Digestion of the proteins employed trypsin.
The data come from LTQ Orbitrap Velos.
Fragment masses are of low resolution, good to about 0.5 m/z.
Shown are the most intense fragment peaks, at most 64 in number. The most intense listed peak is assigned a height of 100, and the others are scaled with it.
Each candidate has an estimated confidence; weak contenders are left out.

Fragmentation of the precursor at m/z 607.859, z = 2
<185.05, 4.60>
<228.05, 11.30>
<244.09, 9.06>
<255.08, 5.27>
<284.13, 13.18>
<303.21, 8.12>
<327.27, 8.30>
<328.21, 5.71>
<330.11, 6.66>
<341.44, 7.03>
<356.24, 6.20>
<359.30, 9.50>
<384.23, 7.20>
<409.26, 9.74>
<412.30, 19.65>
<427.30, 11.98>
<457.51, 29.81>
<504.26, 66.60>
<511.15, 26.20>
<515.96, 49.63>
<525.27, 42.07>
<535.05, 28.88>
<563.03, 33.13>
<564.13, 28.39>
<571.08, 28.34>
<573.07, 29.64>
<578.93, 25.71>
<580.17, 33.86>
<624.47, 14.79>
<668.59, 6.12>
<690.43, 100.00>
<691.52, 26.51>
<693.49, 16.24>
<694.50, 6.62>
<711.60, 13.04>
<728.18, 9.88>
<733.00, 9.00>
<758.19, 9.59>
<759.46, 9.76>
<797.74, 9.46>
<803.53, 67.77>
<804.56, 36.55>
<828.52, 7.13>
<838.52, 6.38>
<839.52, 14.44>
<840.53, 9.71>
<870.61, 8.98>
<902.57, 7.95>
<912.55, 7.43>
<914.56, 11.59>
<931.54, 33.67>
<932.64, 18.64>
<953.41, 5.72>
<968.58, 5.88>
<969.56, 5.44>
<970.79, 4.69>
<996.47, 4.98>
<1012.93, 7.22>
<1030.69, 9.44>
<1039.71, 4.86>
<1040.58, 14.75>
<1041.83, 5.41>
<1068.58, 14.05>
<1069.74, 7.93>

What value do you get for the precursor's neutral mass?
The value is 1213.703 Da, the product of (m/z − 1.00728) and 2.

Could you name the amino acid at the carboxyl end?
K, lysine.

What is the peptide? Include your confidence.
1. LAVQLVSGGSGVK [secure, 99%]

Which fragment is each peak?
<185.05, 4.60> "b2"
<228.05, 11.30> "?"
<244.09, 9.06> "?"
<255.08, 5.27> "?"
<284.13, 13.18> "b3"
<303.21, 8.12> "y3"
<327.27, 8.30> "?"
<328.21, 5.71> "?"
<330.11, 6.66> "?"
<341.44, 7.03> "?"
<356.24, 6.20> "?"
<359.30, 9.50> "?"
<384.23, 7.20> "a4"
<409.26, 9.74> "?"
<412.30, 19.65> "b4"
<427.30, 11.98> "?"
<457.51, 29.81> "?"
<504.26, 66.60> "y6"
<511.15, 26.20> "?"
<515.96, 49.63> "y11^2+"
<525.27, 42.07> "b5"
<535.05, 28.88> "?"
<563.03, 33.13> "?"
<564.13, 28.39> "?"
<571.08, 28.34> "?"
<573.07, 29.64> "?"
<578.93, 25.71> "?"
<580.17, 33.86> "?"
<624.47, 14.79> "b6"
<668.59, 6.12> "?"
<690.43, 100.00> "y8"
<691.52, 26.51> "y8 iso1"
<693.49, 16.24> "b7-18"
<694.50, 6.62> "?"
<711.60, 13.04> "b7"
<728.18, 9.88> "?"
<733.00, 9.00> "?"
<758.19, 9.59> "?"
<759.46, 9.76> "?"
<797.74, 9.46> "?"
<803.53, 67.77> "y9"
<804.56, 36.55> "y9 iso1"
<828.52, 7.13> "?"
<838.52, 6.38> "?"
<839.52, 14.44> "?"
<840.53, 9.71> "?"
<870.61, 8.98> "?"
<902.57, 7.95> "?"
<912.55, 7.43> "b10"
<914.56, 11.59> "y10-17"
<931.54, 33.67> "y10"
<932.64, 18.64> "y10 iso1"
<953.41, 5.72> "?"
<968.58, 5.88> "?"
<969.56, 5.44> "b11"
<970.79, 4.69> "?"
<996.47, 4.98> "?"
<1012.93, 7.22> "?"
<1030.69, 9.44> "y11"
<1039.71, 4.86> "?"
<1040.58, 14.75> "a12"
<1041.83, 5.41> "?"
<1068.58, 14.05> "b12"
<1069.74, 7.93> "b12 iso1"

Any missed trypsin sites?
No missed sites.

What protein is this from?
D-3-phosphoglycerate dehydrogenase (POPTR_009G096600, B9HS53, Populus trichocarpa), residues 392 to 404; it is shared, with other genes numbering 4.